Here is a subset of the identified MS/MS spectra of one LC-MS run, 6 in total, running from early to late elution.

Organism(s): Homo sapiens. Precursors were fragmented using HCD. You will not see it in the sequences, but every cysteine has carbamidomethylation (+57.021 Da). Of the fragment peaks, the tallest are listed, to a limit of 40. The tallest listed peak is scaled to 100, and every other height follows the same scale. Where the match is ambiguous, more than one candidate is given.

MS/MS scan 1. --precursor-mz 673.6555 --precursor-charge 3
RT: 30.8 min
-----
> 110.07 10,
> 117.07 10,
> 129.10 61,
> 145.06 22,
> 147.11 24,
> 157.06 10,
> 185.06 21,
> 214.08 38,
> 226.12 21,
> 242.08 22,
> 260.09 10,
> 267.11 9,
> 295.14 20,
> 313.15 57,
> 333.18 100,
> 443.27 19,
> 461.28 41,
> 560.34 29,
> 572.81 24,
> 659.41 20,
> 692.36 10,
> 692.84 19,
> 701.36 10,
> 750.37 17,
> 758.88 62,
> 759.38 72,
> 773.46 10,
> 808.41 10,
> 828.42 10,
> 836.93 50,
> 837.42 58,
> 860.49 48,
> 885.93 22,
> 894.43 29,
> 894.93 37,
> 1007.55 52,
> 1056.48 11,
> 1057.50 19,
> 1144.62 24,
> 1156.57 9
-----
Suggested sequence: GSSN[Deamidated]GVDQEHFSNVVKGEK 99%
Calculated monoisotopic mass: 2017.9341 Da
Bond coverage: 15 of 18
Residues the ladder does not order: G1-S2, Q8-E9, G17-E18
Labelled peaks:
-----
> 110.07 10 [Imm-H],
> 117.07 10 [a2+],
> 129.10 61 [y1-H2O+],
> 145.06 22 [b2+],
> 147.11 24 [y1+],
> 157.06 10 [n/a],
> 185.06 21 [n/a],
> 214.08 38 [b3-H2O+],
> 226.12 21 [n/a],
> 242.08 22 [internal SN[Deamidated]G-H2O],
> 260.09 10 [internal SN[Deamidated]G],
> 267.11 9 [internal EH],
> 295.14 20 [n/a],
> 313.15 57 [n/a],
> 333.18 100 [y3+],
> 443.27 19 [y4-H2O+],
> 461.28 41 [y4+],
> 560.34 29 [y5+],
> 572.81 24 [y10++],
> 659.41 20 [y6+],
> 692.36 10 [y12-H2O++],
> 692.84 19 [y12-NH3++],
> 701.36 10 [y12++],
> 750.37 17 [y13-NH3++],
> 758.88 62 [y13++],
> 759.38 72 [y13++ 13C],
> 773.46 10 [y7+],
> 808.41 10 [y14++],
> 828.42 10 [y15-NH3++],
> 836.93 50 [y15++],
> 837.42 58 [n/a],
> 860.49 48 [y8+],
> 885.93 22 [y16-NH3++],
> 894.43 29 [y16++],
> 894.93 37 [y16++ 13C],
> 1007.55 52 [y9+],
> 1056.48 11 [n/a],
> 1057.50 19 [n/a],
> 1144.62 24 [y10+],
> 1156.57 9 [n/a]
-----

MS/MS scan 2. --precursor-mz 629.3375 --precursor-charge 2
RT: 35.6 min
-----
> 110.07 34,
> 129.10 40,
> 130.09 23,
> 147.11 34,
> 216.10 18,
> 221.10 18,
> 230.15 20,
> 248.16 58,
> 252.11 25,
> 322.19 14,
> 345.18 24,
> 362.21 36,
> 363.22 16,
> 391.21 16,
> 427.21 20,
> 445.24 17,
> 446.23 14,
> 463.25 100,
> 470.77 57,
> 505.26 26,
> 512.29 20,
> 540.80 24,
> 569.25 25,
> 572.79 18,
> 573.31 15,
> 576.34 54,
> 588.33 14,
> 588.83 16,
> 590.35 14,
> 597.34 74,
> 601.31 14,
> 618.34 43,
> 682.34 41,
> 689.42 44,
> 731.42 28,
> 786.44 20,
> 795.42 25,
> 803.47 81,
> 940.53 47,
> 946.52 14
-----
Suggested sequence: LGM[Oxidation]HNLITNTK 99%
Calculated monoisotopic mass: 1256.6547 Da
Bond coverage: 9 of 10
Residues the ladder does not order: G2-M3
Labelled peaks:
-----
> 110.07 34 [Imm-H],
> 129.10 40 [y1-H2O+],
> 130.09 23 [y1-NH3+],
> 147.11 34 [y1+],
> 216.10 18 [internal TN],
> 221.10 18 [n/a],
> 230.15 20 [y2-H2O+],
> 248.16 58 [y2+],
> 252.11 25 [internal HN],
> 322.19 14 [n/a],
> 345.18 24 [y3-NH3+],
> 362.21 36 [y3+],
> 363.22 16 [n/a],
> 391.21 16 [b4-CH4SO+],
> 427.21 20 [n/a],
> 445.24 17 [y4-H2O+],
> 446.23 14 [y4-NH3+],
> 463.25 100 [y4+],
> 470.77 57 [y8++],
> 505.26 26 [b5-CH4SO+],
> 512.29 20 [n/a],
> 540.80 24 [y10-CH4SO++],
> 569.25 25 [b5+],
> 572.79 18 [y10++],
> 573.31 15 [n/a],
> 576.34 54 [y5+],
> 588.33 14 [n/a],
> 588.83 16 [n/a],
> 590.35 14 [n/a],
> 597.34 74 [p-CH4SO++],
> 601.31 14 [n/a],
> 618.34 43 [b6-CH4SO+],
> 682.34 41 [b6+],
> 689.42 44 [y6+],
> 731.42 28 [b7-CH4SO+],
> 786.44 20 [y7-NH3+],
> 795.42 25 [b7+],
> 803.47 81 [y7+],
> 940.53 47 [y8+],
> 946.52 14 [b9-CH4SO+]
-----

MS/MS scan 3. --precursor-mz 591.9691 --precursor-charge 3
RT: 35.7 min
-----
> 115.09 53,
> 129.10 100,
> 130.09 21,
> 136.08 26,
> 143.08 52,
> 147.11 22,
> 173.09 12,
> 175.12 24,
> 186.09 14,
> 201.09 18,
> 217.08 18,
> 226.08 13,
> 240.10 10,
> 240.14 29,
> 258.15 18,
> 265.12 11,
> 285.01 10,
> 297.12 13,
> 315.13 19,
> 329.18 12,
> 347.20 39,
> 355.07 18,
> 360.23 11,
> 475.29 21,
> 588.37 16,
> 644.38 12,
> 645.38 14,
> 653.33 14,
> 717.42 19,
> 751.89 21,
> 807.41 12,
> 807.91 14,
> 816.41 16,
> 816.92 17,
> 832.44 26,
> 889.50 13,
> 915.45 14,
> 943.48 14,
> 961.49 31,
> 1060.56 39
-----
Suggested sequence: AAENAEKVEDELKAEK 99%
Calculated monoisotopic mass: 1772.8792 Da
Bond coverage: 10 of 15
Residues the ladder does not order: N4-K7, A14-E15
Labelled peaks:
-----
> 115.09 53 [a2+],
> 129.10 100 [y1-H2O+],
> 130.09 21 [y1-NH3+],
> 136.08 26 [n/a],
> 143.08 52 [b2+],
> 147.11 22 [y1+],
> 173.09 12 [internal AE-CO],
> 175.12 24 [n/a],
> 186.09 14 [internal NA],
> 201.09 18 [internal AE],
> 217.08 18 [n/a],
> 226.08 13 [n/a],
> 240.10 10 [n/a],
> 240.14 29 [n/a],
> 258.15 18 [y2-H2O+],
> 265.12 11 [n/a],
> 285.01 10 [n/a],
> 297.12 13 [internal AEN-H2O],
> 315.13 19 [internal AEN],
> 329.18 12 [y3-H2O+],
> 347.20 39 [y3+],
> 355.07 18 [n/a],
> 360.23 11 [n/a],
> 475.29 21 [y4+],
> 588.37 16 [y5+],
> 644.38 12 [n/a],
> 645.38 14 [n/a],
> 653.33 14 [n/a],
> 717.42 19 [y6+],
> 751.89 21 [y13++],
> 807.41 12 [y14-H2O++],
> 807.91 14 [y14-H2O++ 13C],
> 816.41 16 [y14++],
> 816.92 17 [n/a],
> 832.44 26 [y7+],
> 889.50 13 [n/a],
> 915.45 14 [n/a],
> 943.48 14 [y8-H2O+],
> 961.49 31 [y8+],
> 1060.56 39 [y9+]
-----

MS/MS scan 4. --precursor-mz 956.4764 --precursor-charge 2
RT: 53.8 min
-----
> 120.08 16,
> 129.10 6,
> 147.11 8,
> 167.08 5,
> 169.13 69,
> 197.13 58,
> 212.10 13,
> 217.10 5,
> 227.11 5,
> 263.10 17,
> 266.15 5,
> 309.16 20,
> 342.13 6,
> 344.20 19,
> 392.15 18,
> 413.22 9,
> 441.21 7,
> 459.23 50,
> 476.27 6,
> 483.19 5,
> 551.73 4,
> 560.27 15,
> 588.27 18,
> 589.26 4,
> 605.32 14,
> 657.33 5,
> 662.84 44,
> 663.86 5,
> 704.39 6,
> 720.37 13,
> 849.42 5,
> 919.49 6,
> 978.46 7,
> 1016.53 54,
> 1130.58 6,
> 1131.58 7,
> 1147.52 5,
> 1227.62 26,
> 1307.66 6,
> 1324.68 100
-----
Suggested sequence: PVFDEPPNPTNVEESLK 99%
Calculated monoisotopic mass: 1910.9262 Da
Bond coverage: 12 of 16
Residues the ladder does not order: P1-V2, T10-N11, E14-L16
Labelled peaks:
-----
> 120.08 16 [Imm-F],
> 129.10 6 [y1-H2O+],
> 147.11 8 [y1+],
> 167.08 5 [n/a],
> 169.13 69 [a2+],
> 197.13 58 [b2+],
> 212.10 13 [internal PN],
> 217.10 5 [n/a],
> 227.11 5 [internal EP],
> 263.10 17 [internal FD],
> 266.15 5 [n/a],
> 309.16 20 [internal PPN],
> 342.13 6 [internal DEP],
> 344.20 19 [b3+],
> 392.15 18 [internal FDE],
> 413.22 9 [n/a],
> 441.21 7 [n/a],
> 459.23 50 [b4+],
> 476.27 6 [y4+],
> 483.19 5 [n/a],
> 551.73 4 [n/a],
> 560.27 15 [a5+],
> 588.27 18 [b5+],
> 589.26 4 [n/a],
> 605.32 14 [y5+],
> 657.33 5 [n/a],
> 662.84 44 [y12++],
> 663.86 5 [n/a],
> 704.39 6 [y6+],
> 720.37 13 [n/a],
> 849.42 5 [n/a],
> 919.49 6 [y8+],
> 978.46 7 [n/a],
> 1016.53 54 [y9+],
> 1130.58 6 [y10+],
> 1131.58 7 [y10+ 13C],
> 1147.52 5 [n/a],
> 1227.62 26 [y11+],
> 1307.66 6 [y12-NH3+],
> 1324.68 100 [y12+]
-----

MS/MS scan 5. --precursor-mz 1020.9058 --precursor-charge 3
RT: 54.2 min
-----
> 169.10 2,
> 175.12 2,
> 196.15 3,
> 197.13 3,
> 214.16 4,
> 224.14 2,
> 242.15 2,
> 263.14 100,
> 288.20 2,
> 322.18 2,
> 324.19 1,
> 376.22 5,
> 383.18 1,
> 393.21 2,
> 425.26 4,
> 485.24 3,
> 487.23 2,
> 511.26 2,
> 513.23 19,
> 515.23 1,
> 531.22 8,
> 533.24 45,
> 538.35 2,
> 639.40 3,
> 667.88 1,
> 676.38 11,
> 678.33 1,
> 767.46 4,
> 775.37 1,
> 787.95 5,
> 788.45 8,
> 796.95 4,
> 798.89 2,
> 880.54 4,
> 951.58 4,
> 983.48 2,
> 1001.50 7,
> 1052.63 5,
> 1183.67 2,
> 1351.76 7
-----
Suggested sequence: [Acetyl]-VLNGNPLLHAQLRQLPAMTALQTLHLR 90%
Calculated monoisotopic mass: 3059.7179 Da
Bond coverage: 12 of 26
Residues the ladder does not order: V1-R13, Q14-L15, P16-A17
Labelled peaks:
-----
> 169.10 2 [n/a],
> 175.12 2 [y1+],
> 196.15 3 [n/a],
> 197.13 3 [n/a],
> 214.16 4 [n/a],
> 224.14 2 [n/a],
> 242.15 2 [n/a],
> 263.14 100 [n/a],
> 288.20 2 [y2+],
> 322.18 2 [n/a],
> 324.19 1 [n/a],
> 376.22 5 [n/a],
> 383.18 1 [n/a],
> 393.21 2 [n/a],
> 425.26 4 [y3+],
> 485.24 3 [n/a],
> 487.23 2 [n/a],
> 511.26 2 [n/a],
> 513.23 19 [n/a],
> 515.23 1 [n/a],
> 531.22 8 [n/a],
> 533.24 45 [n/a],
> 538.35 2 [y4+],
> 639.40 3 [y5+],
> 667.88 1 [n/a],
> 676.38 11 [y12++],
> 678.33 1 [n/a],
> 767.46 4 [y6+],
> 775.37 1 [n/a],
> 787.95 5 [y14-H2O++],
> 788.45 8 [y14-NH3++],
> 796.95 4 [y14++],
> 798.89 2 [n/a],
> 880.54 4 [y7+],
> 951.58 4 [y8+],
> 983.48 2 [n/a],
> 1001.50 7 [n/a],
> 1052.63 5 [y9+],
> 1183.67 2 [y10+],
> 1351.76 7 [y12+]
-----

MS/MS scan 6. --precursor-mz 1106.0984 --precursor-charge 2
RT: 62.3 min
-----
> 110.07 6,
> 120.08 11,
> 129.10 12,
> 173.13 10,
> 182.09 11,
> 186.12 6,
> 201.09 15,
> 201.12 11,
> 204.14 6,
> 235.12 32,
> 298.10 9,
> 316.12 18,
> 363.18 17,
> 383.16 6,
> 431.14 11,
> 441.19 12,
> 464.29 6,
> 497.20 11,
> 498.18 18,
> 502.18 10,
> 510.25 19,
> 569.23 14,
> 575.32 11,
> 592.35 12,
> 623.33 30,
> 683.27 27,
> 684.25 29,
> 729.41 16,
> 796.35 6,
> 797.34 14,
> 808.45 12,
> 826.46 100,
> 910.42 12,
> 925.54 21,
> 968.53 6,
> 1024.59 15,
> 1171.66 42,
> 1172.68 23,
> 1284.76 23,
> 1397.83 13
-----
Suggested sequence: QAAEDADILIFVVPHQFIGK 99%
Calculated monoisotopic mass: 2210.1736 Da
Bond coverage: 10 of 19
Residues the ladder does not order: Q1-I8, F17-I18, G19-K20
Labelled peaks:
-----
> 110.07 6 [Imm-H],
> 120.08 11 [Imm-F],
> 129.10 12 [y1-H2O+],
> 173.13 10 [n/a],
> 182.09 11 [b2-H2O+],
> 186.12 6 [y2-H2O+],
> 201.09 15 [internal AE],
> 201.12 11 [n/a],
> 204.14 6 [y2+],
> 235.12 32 [internal PH],
> 298.10 9 [internal AED-H2O],
> 316.12 18 [internal AED],
> 363.18 17 [internal PHQ],
> 383.16 6 [b4-NH3+],
> 431.14 11 [internal EDAD],
> 441.19 12 [n/a],
> 464.29 6 [y4+],
> 497.20 11 [b5-H2O+],
> 498.18 18 [b5-NH3+],
> 502.18 10 [n/a],
> 510.25 19 [internal PHQF],
> 569.23 14 [b6-NH3+],
> 575.32 11 [y5-NH3+],
> 592.35 12 [y5+],
> 623.33 30 [internal PHQFI],
> 683.27 27 [b7-H2O+],
> 684.25 29 [b7-NH3+],
> 729.41 16 [y6+],
> 796.35 6 [b8-H2O+],
> 797.34 14 [b8-NH3+],
> 808.45 12 [n/a],
> 826.46 100 [y7+],
> 910.42 12 [b9-NH3+],
> 925.54 21 [y8+],
> 968.53 6 [n/a],
> 1024.59 15 [y9+],
> 1171.66 42 [y10+],
> 1172.68 23 [n/a],
> 1284.76 23 [y11+],
> 1397.83 13 [y12+]
-----